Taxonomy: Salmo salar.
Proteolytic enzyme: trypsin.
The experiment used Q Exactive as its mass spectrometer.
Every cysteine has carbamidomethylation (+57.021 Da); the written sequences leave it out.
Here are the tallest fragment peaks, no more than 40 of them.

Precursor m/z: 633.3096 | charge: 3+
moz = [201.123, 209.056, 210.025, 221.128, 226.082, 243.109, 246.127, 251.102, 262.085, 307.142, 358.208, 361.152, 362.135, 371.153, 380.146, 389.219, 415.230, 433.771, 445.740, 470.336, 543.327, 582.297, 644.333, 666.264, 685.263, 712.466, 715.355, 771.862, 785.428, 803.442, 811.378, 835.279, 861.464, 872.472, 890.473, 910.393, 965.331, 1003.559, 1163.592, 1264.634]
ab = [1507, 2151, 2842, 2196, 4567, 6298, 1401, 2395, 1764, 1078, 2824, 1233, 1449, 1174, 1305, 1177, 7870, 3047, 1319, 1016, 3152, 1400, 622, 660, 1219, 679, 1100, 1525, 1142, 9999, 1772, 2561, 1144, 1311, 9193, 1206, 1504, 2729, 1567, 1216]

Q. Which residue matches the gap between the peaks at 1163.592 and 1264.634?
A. The separation is 101.042, consistent with threonine (T) at residue mass 101.048.

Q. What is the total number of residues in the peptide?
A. The peptide is 17 residues long.

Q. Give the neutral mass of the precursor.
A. From (m/z − 1.00728) × 3 we get 1896.907 Da.

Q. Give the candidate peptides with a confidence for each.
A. NQIDYTCISPYKGPGGK
P(correct): 99%
Other candidates: -

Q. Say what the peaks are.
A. 201.123 = internal IS, 226.082 = b2-NH3, 243.109 = b2, 262.085 = internal TC, 358.208 = y4, 361.152 = internal CIS, 362.135 = internal DYT-H2O, 380.146 = internal DYT, 389.219 = internal PYK, 415.230 = y5, 445.740 = y9++, 543.327 = y6, 582.297 = y11++, 771.862 = y14++, 803.442 = y8, 890.473 = y9, 1003.559 = y10, 1163.592 = y11, 1264.634 = y12

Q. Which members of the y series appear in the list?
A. y4, y5, y6, y8, y9, y10, y11, y12 and y14.

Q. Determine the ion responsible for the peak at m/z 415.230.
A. m/z: 415.230 | Ion: y5 | Description: the last 5 residues (GPGGK), charge 1+

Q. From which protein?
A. Complement factor H (LOC106595673, A0ABM3CBC1), residues 663 to 679.

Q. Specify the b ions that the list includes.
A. b2.